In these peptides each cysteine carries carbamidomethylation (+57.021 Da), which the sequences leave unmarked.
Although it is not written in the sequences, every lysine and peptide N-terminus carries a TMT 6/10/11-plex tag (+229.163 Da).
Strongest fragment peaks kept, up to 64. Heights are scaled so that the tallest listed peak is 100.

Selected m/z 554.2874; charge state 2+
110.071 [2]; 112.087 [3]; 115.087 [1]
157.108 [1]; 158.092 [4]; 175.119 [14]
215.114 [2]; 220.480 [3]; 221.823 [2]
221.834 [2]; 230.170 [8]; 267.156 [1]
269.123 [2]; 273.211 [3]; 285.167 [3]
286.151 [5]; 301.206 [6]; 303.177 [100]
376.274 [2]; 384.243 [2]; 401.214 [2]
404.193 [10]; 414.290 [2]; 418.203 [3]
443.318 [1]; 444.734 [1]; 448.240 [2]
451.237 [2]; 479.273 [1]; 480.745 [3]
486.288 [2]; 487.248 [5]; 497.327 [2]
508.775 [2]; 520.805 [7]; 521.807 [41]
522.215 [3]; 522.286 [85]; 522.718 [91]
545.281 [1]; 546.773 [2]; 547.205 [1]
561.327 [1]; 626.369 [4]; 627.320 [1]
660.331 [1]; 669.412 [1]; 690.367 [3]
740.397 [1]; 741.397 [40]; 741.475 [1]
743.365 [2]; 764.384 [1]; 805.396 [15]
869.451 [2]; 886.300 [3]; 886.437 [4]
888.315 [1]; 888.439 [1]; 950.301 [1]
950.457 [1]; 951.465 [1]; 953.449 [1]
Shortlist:
1. AM[Oxidation]LEDQR (prob. 0.99)
Modified residues: oxidation on M2
Theoretical neutral mass: 1106.5593 Da
Matched intensity: 60%
Bond coverage: 6 of 6
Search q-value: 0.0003
Protein match: Oxidoreductase (DQK91_10765, A0A6P1ZH03)
Location: 194-200
Neutral mass: 1106.560 Da
Order taken from the database: none
Peak annotations: y1 = 175.12; y2 = 303.18; y3 = 418.20; y5 = 660.33; b1 = 301.21; b2 = 448.24; b3 = 561.33; b4 = 690.37; b5 = 805.40; y1-H2O = 157.11; y1-NH3 = 158.09; y2-H2O = 285.17; y2-NH3 = 286.15; y6-CH4SO = 743.37; b2-CH4SO = 384.24; b3-CH4SO = 497.33; b4-CH4SO = 626.37; b5-CH4SO = 741.40; b6-CH4SO = 869.45; a1 = 273.21; precursor-CH4SO++ = 522.29; precursor-H2O++ = 545.28; immonium R-NH3 = 112.09; intact tag = 230.17

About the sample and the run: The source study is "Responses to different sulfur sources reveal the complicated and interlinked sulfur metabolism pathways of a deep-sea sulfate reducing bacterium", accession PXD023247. Source species: Oceanidesulfovibrio marinus. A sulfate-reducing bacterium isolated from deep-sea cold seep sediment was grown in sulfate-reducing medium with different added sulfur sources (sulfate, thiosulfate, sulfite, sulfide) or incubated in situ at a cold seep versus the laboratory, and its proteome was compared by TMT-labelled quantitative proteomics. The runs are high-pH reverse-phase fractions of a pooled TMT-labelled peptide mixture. The sample: run type: fraction series; strain: CS1; material: cells. The protease here was trypsin. MS2 spectra: HCD, acquired on Q Exactive Plus.